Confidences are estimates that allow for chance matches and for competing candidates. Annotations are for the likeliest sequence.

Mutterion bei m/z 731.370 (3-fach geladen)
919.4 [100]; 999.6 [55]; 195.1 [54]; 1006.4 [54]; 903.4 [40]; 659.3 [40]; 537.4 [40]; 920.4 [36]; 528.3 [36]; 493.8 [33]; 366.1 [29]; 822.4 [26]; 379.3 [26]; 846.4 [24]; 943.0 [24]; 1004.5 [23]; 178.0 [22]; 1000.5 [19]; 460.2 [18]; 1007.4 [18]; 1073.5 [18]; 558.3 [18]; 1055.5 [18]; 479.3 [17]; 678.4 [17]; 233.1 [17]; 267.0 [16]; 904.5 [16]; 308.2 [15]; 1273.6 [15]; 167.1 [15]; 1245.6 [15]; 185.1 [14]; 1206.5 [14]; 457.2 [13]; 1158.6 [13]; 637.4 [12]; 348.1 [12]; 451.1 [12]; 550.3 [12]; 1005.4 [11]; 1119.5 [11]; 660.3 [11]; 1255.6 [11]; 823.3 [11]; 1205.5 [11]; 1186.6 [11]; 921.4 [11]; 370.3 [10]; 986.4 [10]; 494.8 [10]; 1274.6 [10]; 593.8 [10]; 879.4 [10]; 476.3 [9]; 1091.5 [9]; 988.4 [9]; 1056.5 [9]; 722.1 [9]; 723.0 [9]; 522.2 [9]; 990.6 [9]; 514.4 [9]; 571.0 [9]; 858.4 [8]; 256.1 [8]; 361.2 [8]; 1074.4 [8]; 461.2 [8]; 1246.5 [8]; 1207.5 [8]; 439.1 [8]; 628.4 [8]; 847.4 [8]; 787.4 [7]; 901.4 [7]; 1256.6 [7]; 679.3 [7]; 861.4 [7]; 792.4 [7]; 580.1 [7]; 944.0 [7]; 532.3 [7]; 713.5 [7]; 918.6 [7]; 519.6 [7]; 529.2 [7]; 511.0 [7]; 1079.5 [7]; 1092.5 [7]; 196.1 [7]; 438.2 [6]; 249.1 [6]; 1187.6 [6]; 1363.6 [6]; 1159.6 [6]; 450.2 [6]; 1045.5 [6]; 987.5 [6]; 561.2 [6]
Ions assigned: y1 +R(+10.01) = 185.1, y3 +AN = 370.3, y4 +S = 457.2, y5 +T = 558.3, y6 +T = 659.3, y7 +Y = 822.4, y8 +P = 919.4, y8++ = 460.2, y9 +S = 1006.4, y10 +L = 1119.5, y11 +S = 1206.5, y17++ = 943.0, y18++ +L = 999.6, b2 +GH = 195.1, b3 +L = 308.2, b5 +SR(+10.01) = 561.2, b7 +PE = 787.4, b8 +A = 858.4, b9 +Q = 986.4, b9++ = 493.8, b10 +S = 1073.5, b10++ = 537.4, b11 +L = 1186.6, b11++ = 593.8, b12 +S = 1273.6, b12++ = 637.4, b19++ = 1004.5, y8-H2O = 901.4, y9-H2O = 988.4, y18-H2O++ = 990.6, b10-H2O = 1055.5, b10-H2O++ = 528.3, b12-H2O = 1255.6, b12-H2O++ = 628.4, a2 or y1-H2O = 167.1, b17-H2O++ or b17-NH3++ = 903.4, y6 13C = 660.3, y7 13C = 823.3, y8 13C = 920.4, b9 13C = 987.5, y9 13C = 1007.4, b10-H2O 13C = 1056.5, b10 13C = 1074.4, b11 13C = 1187.6, y11 13C = 1207.5, b12 13C = 1274.6
Peptide call: GHLSR(+10.01)PEAQSLSPYTTSANR(+10.01) - 0.99
Modifications: a heavy SILAC label on R5 and a heavy SILAC label on R20 | Formula: C79[13C]12H146N22[15N]8O32 | Bonds covered: 15 of 19 | Protein: Metastasis-associated protein MTA2 (MTA2, O94776) | Location: 424-443 | Precursor neutral mass: 2191.088 Da | Order not fixed by the main ion series: G1-H2, S4-R5, P6-E7, A18-N19

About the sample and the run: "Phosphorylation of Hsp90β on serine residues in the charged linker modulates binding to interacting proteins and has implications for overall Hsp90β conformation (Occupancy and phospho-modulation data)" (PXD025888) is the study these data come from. The sample was sourced from Homo sapiens. Acquisition instrument: Orbitrap Fusion. Fragment tolerance: 0.5 m/z.